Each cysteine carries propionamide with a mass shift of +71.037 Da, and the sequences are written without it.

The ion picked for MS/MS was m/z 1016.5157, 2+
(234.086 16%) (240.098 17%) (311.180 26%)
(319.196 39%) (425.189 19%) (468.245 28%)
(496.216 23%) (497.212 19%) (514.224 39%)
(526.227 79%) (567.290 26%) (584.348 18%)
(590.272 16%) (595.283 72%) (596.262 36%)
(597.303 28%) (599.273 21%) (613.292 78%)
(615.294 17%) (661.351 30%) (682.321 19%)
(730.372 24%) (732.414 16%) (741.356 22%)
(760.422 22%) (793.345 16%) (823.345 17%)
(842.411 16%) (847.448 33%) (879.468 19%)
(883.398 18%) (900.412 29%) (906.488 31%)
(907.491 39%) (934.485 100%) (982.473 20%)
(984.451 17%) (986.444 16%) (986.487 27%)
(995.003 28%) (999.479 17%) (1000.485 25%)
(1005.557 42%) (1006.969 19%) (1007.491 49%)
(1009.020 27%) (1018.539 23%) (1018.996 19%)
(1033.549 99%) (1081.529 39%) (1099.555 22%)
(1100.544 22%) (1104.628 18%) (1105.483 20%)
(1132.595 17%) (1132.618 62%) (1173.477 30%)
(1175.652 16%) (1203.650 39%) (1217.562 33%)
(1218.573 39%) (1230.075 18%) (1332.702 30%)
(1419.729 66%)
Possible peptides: {"EQANAVSEAVVSSVNT[+27.9949]VATK": "85%", "something else": "15%"}
Error: +2.4 ppm | Cleavages seen: 11 of 19 | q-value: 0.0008 | From protein: Gamma-synuclein (SNCG, O76070) | Species: Homo sapiens | Stretches of unproven order: E1-A5, N15-V17, A18-K20
Fragment assignments: b(2)-H2O = 240.10; y(3) = 319.20; b(5)-H2O = 496.22; b(5) = 514.22; b(6)-H2O = 595.28; b(6)-NH3 = 596.26; b(6) = 613.29; y(6) = 661.35; b(7)-H2O = 682.32; y(7) = 760.42; y(8) = 847.45; b(9) = 900.41; y(9) = 934.49; b(10) = 999.48; prec-H2O++ = 1007.49; y(10) = 1033.55; b(11)-NH3 = 1081.53; y(11) = 1132.62; y(12) = 1203.65; y(13) = 1332.70; y(14) = 1419.73

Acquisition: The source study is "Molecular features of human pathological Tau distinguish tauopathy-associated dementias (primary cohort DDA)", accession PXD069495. Sample: Homo sapiens. The sample: material: cerebral cortex; clinical group: chronic traumatic encephalopathy; extract: sarkosyl-insoluble fraction. Proteins were subjected to digestion with trypsin. Spectra were acquired on timsTOF Pro.